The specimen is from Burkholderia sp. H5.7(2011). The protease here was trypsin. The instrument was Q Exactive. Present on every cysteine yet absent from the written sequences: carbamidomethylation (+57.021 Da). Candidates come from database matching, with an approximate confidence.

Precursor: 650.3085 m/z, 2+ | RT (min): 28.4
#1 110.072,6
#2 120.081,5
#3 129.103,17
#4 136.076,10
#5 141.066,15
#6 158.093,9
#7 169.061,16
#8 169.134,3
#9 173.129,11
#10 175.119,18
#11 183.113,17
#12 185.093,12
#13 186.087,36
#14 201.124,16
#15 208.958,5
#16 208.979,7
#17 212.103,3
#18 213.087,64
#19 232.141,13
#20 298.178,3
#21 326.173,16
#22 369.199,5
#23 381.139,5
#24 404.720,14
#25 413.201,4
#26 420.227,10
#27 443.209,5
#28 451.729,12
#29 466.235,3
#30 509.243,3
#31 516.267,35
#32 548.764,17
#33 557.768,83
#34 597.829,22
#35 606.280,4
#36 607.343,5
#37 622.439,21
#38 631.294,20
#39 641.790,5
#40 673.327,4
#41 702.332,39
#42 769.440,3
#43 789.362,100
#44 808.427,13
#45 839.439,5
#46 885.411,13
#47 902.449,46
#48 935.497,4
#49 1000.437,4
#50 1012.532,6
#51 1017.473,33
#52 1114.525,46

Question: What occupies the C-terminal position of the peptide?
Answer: R, that is, arginine.

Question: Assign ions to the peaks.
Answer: 175.119: y1, 232.141: y2, 369.199: y3, 516.267: y4, 631.294: y5, 702.332: y6, 789.362: y7, 902.449: y8, 451.729: y8^2, 1017.473: y9, 509.243: y9^2, 1114.525: y10, 557.768: y10^2, 186.087: b2, 548.764: y10-H2O^2, 606.280: y11-NH3^2, 169.061: b2-NH3, 381.139: b4-NH3, 158.093: a2, 641.790: p-NH3^2, 173.129: int(LS-CO), 183.113: int(LS-H2O), 185.093: int(PD-CO), 201.124: int(LS), 212.103: int(NP), 213.087: int(PD), 326.173: int(PDL), 413.201: int(PDLS), 110.072: H immonium, 120.081: F immonium

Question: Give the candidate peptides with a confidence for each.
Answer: ANPDLSADFHGR - very high